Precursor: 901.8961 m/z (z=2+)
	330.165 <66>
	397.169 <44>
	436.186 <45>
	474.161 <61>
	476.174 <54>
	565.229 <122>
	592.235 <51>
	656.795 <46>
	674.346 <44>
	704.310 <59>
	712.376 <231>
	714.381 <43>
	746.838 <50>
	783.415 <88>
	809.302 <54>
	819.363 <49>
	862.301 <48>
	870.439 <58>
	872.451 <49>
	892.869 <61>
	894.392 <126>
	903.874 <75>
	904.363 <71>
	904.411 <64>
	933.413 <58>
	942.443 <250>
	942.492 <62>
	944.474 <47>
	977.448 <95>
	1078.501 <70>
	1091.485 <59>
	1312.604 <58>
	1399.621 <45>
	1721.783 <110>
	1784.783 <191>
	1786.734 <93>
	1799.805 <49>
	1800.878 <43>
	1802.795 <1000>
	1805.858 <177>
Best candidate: QM[Oxidation]QSSFTSSEQELER
Certainty: 0.90
Calculated mass: 1801.7789 Da
Bond coverage: 5 of 14
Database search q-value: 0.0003
Protein match: Kinectin (KTN1, Q86UP2)
Residues: 1177-1191
Taxon: Homo sapiens
Order taken from the database: Q1-Q3, S5-F6, S8-E10, Q11-R15
Fragment assignments:
474.161	b4-NH3
656.795	y11++
674.346	y5
809.302	b7-NH3
977.448	y8
1078.501	y9
1312.604	y11
1399.621	y12

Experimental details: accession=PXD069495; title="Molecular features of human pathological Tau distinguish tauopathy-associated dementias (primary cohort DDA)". The biological material was derived from Homo sapiens. Experimental condition: material: cerebral cortex; clinical group: chronic traumatic encephalopathy; extract: sarkosyl-insoluble fraction. Cleaved with trypsin. The spectra were recorded on timsTOF Pro.